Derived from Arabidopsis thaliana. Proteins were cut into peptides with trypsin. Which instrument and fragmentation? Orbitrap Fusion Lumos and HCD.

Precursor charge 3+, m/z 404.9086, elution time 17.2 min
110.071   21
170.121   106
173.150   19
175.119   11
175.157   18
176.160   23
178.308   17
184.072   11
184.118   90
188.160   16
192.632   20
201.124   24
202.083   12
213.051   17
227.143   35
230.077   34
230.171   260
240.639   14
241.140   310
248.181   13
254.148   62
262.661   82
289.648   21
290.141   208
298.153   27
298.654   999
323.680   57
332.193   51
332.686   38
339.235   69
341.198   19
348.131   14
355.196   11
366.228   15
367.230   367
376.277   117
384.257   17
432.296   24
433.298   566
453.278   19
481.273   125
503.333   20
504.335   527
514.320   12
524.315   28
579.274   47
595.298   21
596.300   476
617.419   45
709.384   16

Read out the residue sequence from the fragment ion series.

Precursor record: m/z 404.9086 | charge 3+ | neutral mass 1211.704 Da.

y series, reading in from the C-terminus, initial value water plus a proton (19.018):
y1 376.277: +357.259 = K(+229.16)
y2 433.298: +57.021 = G
y3 504.335: +71.037 = A
y4 617.419: +113.084 = L/I
Delta (MH+ - last y): 595.29 = a stretch of undetermined residues

b series, N-terminal residue first, counted from a proton (1.007):
b1 367.230: +366.223 = H with the terminal +229.16
b2 481.273: +114.043 = N
b3 596.300: +115.027 = D
b4 709.384: +113.084 = L/I
The last b ion falls 485.32 short of MH+ minus water, which corresponds to a gap that fits K(+229.16) + Q (order open)

Peptide: [TMT6plex]-HNDLAGK[TMT6plex] | calculated mass: 1211.703 Da. Note that the steps do not separate L from I.

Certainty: 0.99
Peak assignments:
ion	m/z
imm. H	110.071
b1^2	184.118
internal-ND-CO	202.083
internal-ND	230.077
intact tag	230.171
b2^2	241.140
b3-H2O^2	289.648
b3-NH3^2	290.141
b3^2	298.654
a1	339.235
b4^2	355.196
b1	367.230
y1	376.277
y2	433.298
a2	453.278
b2	481.273
y3	504.335
b3-NH3	579.274
b3	596.300
y4	617.419
b4	709.384